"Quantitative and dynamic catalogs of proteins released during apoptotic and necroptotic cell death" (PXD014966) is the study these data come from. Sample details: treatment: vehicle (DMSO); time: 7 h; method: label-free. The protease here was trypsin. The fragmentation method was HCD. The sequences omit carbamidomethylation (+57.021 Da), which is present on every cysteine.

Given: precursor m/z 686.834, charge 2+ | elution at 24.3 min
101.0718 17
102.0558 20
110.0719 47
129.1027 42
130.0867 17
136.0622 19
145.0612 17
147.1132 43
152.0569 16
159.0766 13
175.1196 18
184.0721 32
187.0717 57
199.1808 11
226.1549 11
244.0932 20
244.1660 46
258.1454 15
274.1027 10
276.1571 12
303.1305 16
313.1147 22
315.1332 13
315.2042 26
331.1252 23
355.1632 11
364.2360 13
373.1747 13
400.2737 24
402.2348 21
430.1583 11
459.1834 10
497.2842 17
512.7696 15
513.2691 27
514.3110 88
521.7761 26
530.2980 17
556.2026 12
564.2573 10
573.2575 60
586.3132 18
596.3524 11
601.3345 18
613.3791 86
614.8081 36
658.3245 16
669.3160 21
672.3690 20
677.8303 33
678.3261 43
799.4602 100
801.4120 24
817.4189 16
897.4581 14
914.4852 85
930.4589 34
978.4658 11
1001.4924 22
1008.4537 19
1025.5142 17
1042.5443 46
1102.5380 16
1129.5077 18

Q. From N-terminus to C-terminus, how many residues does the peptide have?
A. The peptide is 12 residues long.

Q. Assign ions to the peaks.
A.
147.1132	y1 +K
244.1660	y2 +P
514.3110	y4 +NR
613.3791	y5 +V
799.4602	y6 +W
914.4852	y7 +D
1042.5443	y8 +Q
521.7761	y8^2
614.8081	y10^2 +GE
658.3245	y11^2 +S
145.0612	b2 +GS
331.1252	b4 +GE
459.1834	b5 +Q
1129.5077	b10
129.1027	y1-18
130.0867	y1-17
226.1549	y2-18
497.2842	y4-17
596.3524	y5-17
897.4581	y7-17
1025.5142	y8-17
512.7696	y8-18^2
184.0721	b3-18
313.1147	b4-18
556.2026	b6-18
303.1305	a4
677.8303	prec-18^2
678.3261	prec-17^2
159.0766	int(GE-28)
187.0717	int(GE)
244.0932	int(QD)
274.1027	int(SGE)
315.1332	int(GEQ)
430.1583	int(GEQD)
101.0718	Q immonium
102.0558	E immonium

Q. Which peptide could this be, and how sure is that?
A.
  GSGEQDWVNRPK [0.99]
Likely co-fragmented peptide: GDVTAEEAAGASPAK, 2+, precursor 687.33. Ions: y3 315.2042, b4 373.1747, y4 402.2348, y6 530.2980, y7 601.3345, y8 672.3690, y9 801.4120, y10 930.4589, y11 1001.4924, y12 1102.5380